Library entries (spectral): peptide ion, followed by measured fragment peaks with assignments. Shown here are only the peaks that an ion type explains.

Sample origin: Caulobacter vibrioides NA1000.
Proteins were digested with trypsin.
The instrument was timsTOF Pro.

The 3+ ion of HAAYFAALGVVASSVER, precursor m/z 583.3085
1) 262.1282 (4) b3-H2O+
2) 287.1306 (2) y2-NH3+
3) 306.1467 (4) int AAY
4) 374.2023 (3) y7++
5) 403.2261 (3) y3+
6) 415.2080 (3) a4+
7) 423.2231 (3) b8++
8) 443.2068 (3) b4+
9) 453.2131 (2) int AAYF
10) 490.2600 (17) y4+
11) 550.7946 (2) b11++
12) 562.2777 (3) a5+
13) 577.2924 (47) y5+
14) 590.2700 (38) b5+
15) 630.3179 (2) y6-H2O+
16) 631.3082 (2) y6-NH3+
17) 643.3014 (2) b6-H2O+
18) 648.3307 (100) y6+
19) 661.3087 (56) b6+
20) 704.3525 (11) a7+
21) 729.3843 (5) y7-H2O+
22) 732.3454 (80) b7+
23) 747.3983 (84) y7+
24) 845.4337 (15) b8+
25) 846.4653 (8) y8+
26) 874.4562 (5) parent++
27) 902.4611 (55) b9+
28) 903.4816 (52) y9+
29) 1001.5160 (13) b10+
30) 1016.5832 (3) y10+
ID confidence: almost certain, 99%

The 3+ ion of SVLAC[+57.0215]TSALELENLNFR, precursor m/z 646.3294
1) 284.1945 (7) int VLA
2) 300.1908 (12) b3+
3) 345.1571 (4) int LAC[+57.0215]
4) 353.2208 (5) b4-H2O+
5) 419.2086 (7) y3-NH3+
6) 436.2258 (21) y3+
7) 517.7635 (5) y8++
8) 531.3059 (5) y4-H2O+
9) 549.3163 (21) y4+
10) 663.3567 (100) y5+
11) 790.3768 (9) b8+
12) 792.3995 (58) y6+
13) 866.9531 (6) y15-H2O++
14) 885.4470 (4) b9-H2O+
15) 905.4896 (47) y7+
16) 1016.4957 (7) y8-H2O+
17) 1034.5192 (12) y8+
ID confidence: almost certain, 99%

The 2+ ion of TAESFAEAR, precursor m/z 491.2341
1) 229.1270 (2) y2-NH3+
2) 246.1549 (7) y2+
3) 302.1350 (2) b3+
4) 306.1461 (3) int SFA
5) 357.1841 (1) y3-H2O+
6) 358.1712 (2) y3-NH3+
7) 371.1530 (4) b4-H2O+
8) 375.1961 (10) y3+
9) 446.2374 (31) y4+
10) 482.2220 (2) parent-H2O++
11) 593.3034 (45) y5+
12) 662.3188 (7) y6-H2O+
13) 680.3369 (100) y6+
14) 791.3707 (9) y7-H2O+
15) 809.3781 (82) y7+
16) 880.4147 (10) y8+
ID confidence: almost certain, 99%